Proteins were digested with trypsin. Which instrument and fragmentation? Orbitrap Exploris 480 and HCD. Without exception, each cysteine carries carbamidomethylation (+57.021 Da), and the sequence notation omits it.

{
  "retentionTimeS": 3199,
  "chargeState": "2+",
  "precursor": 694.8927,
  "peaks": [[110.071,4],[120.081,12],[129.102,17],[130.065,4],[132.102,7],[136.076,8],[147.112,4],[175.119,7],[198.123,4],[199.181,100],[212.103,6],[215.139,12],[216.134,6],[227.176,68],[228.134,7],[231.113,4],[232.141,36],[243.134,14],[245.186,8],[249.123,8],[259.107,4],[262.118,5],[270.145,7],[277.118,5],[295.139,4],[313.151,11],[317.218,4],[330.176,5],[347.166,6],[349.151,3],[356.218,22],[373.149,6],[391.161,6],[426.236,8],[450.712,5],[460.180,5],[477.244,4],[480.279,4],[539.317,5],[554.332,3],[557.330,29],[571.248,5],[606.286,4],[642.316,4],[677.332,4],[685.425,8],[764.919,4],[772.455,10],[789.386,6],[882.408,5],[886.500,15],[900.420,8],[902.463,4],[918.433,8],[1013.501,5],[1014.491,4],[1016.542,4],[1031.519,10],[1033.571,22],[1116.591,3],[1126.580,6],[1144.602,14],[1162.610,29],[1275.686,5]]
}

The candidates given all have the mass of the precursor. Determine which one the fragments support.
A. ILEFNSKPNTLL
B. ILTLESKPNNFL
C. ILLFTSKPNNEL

A. Count of matched b and y ions: 12 for A, 4 for B and 5 for C.

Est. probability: 99%
Peak assignments: y1 (132.10), y2 (245.19), y5 (557.33), y6 (685.43), y7 (772.46), y8 (886.50), y9 (1033.57), y10 (1162.61), y11 (1275.69), b2 (227.18), b3 (356.22), b10 (1144.60), y5-18 (539.32), y9-17 (1016.54), a2 (199.18), SK-18 internal (198.12), PN internal (212.10), TL internal (215.14), SK internal (216.13), LE internal (243.13), EF-28 internal (249.12), EF-18 internal (259.11), FN internal (262.12), EF internal (277.12), PNT-18 internal (295.14), PNT internal (313.15), NSK internal (330.18), FNS internal (349.15), EFN-18 internal (373.15), EFN internal (391.16), PNTL internal (426.24), FNSK internal (477.24), imm F (120.08)